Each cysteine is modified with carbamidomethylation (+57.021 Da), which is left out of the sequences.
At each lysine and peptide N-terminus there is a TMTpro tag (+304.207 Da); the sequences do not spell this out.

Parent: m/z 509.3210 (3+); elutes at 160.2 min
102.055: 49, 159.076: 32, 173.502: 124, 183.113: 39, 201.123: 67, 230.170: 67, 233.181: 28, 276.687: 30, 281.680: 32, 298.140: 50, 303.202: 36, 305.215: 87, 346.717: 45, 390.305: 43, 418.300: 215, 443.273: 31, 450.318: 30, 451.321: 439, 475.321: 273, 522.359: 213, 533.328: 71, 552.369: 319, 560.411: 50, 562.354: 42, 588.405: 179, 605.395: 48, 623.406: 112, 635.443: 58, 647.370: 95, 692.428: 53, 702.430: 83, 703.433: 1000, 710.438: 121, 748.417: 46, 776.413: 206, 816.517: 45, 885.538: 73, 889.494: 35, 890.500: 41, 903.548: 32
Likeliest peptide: LGLDISATK - very strong
Modified residues: only the fixed ones
Chemical formula: C56[13C]14H122N12[15N]4O20
Calculated monoisotopic mass: 1524.9372 Da
Precursor mass error: +2.6 ppm
Intensity explained: 72%
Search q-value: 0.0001
Protein match: Phenylalanine--tRNA ligase beta subunit (Farsb, Q9WUA2)
Taxon: Mus musculus
Measured neutral mass: 1524.941 Da
Order taken from the database: none
Assignments:
| m/z | ion |
|---|---|
| 159.076 | int SA |
| 183.113 | int IS-H2O |
| 201.123 | int IS |
| 276.687 | y2++ |
| 303.202 | y3-H2O++ |
| 305.215 | tag ion |
| 346.717 | y4-H2O++ |
| 390.305 | a1 |
| 418.300 | b1 |
| 451.321 | y1 |
| 475.321 | b2 |
| 552.369 | y2 |
| 560.411 | a3 |
| 588.405 | b3 |
| 605.395 | y3-H2O |
| 623.406 | y3 |
| 692.428 | y4-H2O |
| 703.433 | b4 |
| 710.438 | y4 |
| 816.517 | b5 |
| 885.538 | b6-H2O |
| 903.548 | b6 |

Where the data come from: The sample material stems from Mus musculus. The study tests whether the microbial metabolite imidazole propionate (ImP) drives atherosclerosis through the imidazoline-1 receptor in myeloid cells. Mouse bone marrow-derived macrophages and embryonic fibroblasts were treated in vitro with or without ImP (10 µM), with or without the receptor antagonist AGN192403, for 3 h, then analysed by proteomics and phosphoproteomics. Peptides were produced with trypsin as the protease. How were the spectra acquired? On Orbitrap Fusion, using HCD.